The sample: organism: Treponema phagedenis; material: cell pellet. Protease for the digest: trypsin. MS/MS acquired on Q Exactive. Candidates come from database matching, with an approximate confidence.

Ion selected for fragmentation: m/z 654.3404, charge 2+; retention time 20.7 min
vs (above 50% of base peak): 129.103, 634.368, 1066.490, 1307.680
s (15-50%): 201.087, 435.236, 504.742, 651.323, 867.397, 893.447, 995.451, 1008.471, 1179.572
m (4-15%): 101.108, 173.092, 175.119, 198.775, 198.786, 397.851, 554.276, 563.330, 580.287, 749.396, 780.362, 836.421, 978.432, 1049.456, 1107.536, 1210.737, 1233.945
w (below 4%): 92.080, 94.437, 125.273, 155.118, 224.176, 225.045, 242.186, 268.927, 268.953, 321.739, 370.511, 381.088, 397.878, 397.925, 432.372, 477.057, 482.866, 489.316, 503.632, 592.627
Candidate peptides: {"KLAQSEAANYGR": "99%"}
Modifications: none | Monoisotopic mass: 1306.6630 Da | Precursor error: +2.5 ppm | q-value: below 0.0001 | Precursor neutral mass: 1306.666 Da
Matched peaks: a1 (101.108), int EA-CO (173.092), y1 (175.119), int EA (201.087), b2-H2O (224.176), b2 (242.186), y5 (580.287), y6 (651.323), y7 (780.362), y8 (867.397), y9-NH3 (978.432), y9 (995.451), y10-NH3 (1049.456), y10 (1066.490), y11 (1179.572)